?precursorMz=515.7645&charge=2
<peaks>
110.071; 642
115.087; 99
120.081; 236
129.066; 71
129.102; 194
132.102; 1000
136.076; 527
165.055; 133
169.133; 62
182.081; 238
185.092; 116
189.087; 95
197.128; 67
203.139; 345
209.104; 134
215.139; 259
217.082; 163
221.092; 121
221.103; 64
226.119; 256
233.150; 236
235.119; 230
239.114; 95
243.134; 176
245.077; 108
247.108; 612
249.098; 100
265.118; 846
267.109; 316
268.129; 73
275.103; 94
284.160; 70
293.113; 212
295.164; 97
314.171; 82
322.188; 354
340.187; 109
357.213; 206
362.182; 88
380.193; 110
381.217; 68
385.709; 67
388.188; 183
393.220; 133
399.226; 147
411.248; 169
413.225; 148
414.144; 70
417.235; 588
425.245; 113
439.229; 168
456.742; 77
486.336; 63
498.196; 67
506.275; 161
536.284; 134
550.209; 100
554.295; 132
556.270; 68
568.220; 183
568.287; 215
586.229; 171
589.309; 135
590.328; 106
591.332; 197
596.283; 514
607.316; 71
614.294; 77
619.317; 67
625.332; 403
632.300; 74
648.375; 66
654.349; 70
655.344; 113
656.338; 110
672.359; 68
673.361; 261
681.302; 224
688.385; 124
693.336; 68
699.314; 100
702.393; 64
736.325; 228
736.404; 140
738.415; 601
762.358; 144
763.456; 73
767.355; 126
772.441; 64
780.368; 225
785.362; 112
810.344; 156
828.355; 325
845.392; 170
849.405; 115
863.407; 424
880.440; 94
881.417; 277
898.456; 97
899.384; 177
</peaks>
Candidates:
1. EYLAHPSTL | high, 99%
Matched intensity: 41% | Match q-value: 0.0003 | Protein match: Peptidyl-tRNA hydrolase 2, mitochondrial (PTRH2, Q9Y3E5) | Position in protein: 9-17
Fragment annotation:
mz,ion
132.10,y1
265.12,a2
110.07,H immonium
738.42,y7
417.24,y4
136.08,Y immonium
596.28,b5-18
625.33,y6
322.19,int. LAH
881.42,b8-18
215.14,y2-18
233.15,y2
780.37,b7-18
293.11,b2
388.19,b3-18
399.23,y4-18
536.28,y5-18
554.30,y5
275.10,b2-18
614.29,b5
607.32,y6-18
693.34,b6-18

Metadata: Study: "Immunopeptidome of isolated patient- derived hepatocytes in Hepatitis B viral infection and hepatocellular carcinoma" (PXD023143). Sample species: Homo sapiens. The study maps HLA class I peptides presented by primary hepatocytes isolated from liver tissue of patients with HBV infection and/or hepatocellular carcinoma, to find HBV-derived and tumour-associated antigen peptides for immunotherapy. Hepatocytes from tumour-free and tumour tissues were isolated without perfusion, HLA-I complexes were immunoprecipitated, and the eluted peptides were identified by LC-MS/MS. Sample conditions: extract: HLA-I bound peptides (immunoprecipitation). Enzyme: none (no digestion step). Mass spectrometer: Orbitrap Fusion Lumos. Fragmentation method: HCD.